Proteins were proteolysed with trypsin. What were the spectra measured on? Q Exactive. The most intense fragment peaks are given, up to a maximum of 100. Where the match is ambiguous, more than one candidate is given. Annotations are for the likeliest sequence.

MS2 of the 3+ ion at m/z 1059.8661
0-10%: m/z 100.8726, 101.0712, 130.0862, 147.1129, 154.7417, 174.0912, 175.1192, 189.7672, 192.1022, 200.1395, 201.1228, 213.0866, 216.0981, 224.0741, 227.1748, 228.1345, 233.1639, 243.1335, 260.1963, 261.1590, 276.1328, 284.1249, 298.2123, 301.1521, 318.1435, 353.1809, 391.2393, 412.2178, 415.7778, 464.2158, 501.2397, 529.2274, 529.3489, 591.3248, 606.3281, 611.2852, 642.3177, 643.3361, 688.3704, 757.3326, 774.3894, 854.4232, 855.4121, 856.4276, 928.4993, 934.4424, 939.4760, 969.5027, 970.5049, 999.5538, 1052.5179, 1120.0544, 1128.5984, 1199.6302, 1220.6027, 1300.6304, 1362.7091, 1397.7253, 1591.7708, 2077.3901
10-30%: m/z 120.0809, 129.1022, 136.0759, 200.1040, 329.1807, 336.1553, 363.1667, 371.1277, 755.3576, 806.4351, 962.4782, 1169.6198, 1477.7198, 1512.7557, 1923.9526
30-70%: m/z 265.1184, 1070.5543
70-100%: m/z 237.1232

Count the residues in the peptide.
A total of 28 residues.

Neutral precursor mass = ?
With 1.00728 as the proton mass, (m/z − 1.00728) × 3 = 3176.576 Da.

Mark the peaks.
| m/z | ion |
|---|---|
| 101.07 | Q immonium |
| 120.08 | F immonium |
| 129.10 | y1-H2O |
| 130.09 | y1-NH3 |
| 136.08 | Y immonium |
| 147.11 | y1 |
| 200.10 | internal AQ |
| 200.14 | internal AK |
| 201.12 | internal VT |
| 213.09 | internal PD |
| 216.10 | internal TN |
| 227.17 | internal LI |
| 228.13 | internal NL |
| 237.12 | a2 |
| 260.20 | y2 |
| 265.12 | b2 |
| 276.13 | internal QF |
| 284.12 | internal PDA |
| 298.21 | internal LIA |
| 318.14 | b3-H2O |
| 329.18 | internal TNL |
| 336.16 | b3 |
| 363.17 | internal YAQ |
| 391.24 | y3 |
| 412.22 | internal PDAK |
| 464.22 | b4 |
| 606.33 | y5 |
| 611.29 | b5 |
| 688.37 | y6-NH3 |
| 806.44 | y7 |
| 962.48 | y17^2 |
| 969.50 | y8 |
| 1070.55 | y9 |
| 1120.05 | y20^2 |
| 1169.62 | y10 |
| 1397.73 | y12 |
| 1512.76 | y13 |
| 1923.95 | y17 |

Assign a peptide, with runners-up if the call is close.
TYAQFTNLIAMPDAKDEVVTYTVNTMLK (confidence 99%)

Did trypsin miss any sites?
The sequence shows 1: after K15.